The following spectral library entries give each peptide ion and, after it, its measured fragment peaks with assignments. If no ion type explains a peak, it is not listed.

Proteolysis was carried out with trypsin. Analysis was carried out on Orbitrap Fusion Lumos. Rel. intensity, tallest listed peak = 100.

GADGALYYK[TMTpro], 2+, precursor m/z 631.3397
242.150	7	int. GAL
244.092	25	b3
301.115	18	b4
305.213	24	whole tag
344.157	11	a5
354.140	11	b5-H2O
372.152	22	b5
440.215	8	int. LYY
451.319	67	y1
614.383	100	y2
777.447	66	y3
890.530	27	y4
Certainty: 99%

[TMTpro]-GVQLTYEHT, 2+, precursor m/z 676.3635
110.071	83	immonium H
239.114	67	y2-H2O
257.123	78	y2
461.305	77	b2
589.365	100	b3
667.363	42	precursor-H2O 2+
702.449	90	b4
785.482	68	b5-H2O
803.495	80	b5
966.562	33	b6
1067.614	21	a7
1095.595	98	b7
Certainty: 99%

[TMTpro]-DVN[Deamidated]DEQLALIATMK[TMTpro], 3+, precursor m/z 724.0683
451.321	75	y1
519.309	38	b2
582.359	37	y2
683.406	53	y3
749.364	65	b4
754.442	52	y4
878.404	29	b5
1006.463	100	b6
Certainty: 95%

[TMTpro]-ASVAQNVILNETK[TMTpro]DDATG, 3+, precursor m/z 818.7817
200.103	11	int. AQ
243.108	23	int. QN
305.213	12	whole tag
314.145	12	int. AQN
376.251	11	b1
463.284	10	b2
544.336	11	b3-H2O
562.351	100	b3
633.387	94	b4
761.446	76	b5
764.411	8	int. TK[TMTpro]DD
858.466	8	b6-NH3
875.488	84	b6
892.468	11	y6-H2O
910.479	15	y6
974.556	48	b7
1011.521	25	y7
1087.640	22	b8
1122.560	9	y8-H2O
1254.613	23	y9
1367.691	16	y10
1480.782	9	y11
Certainty: 99%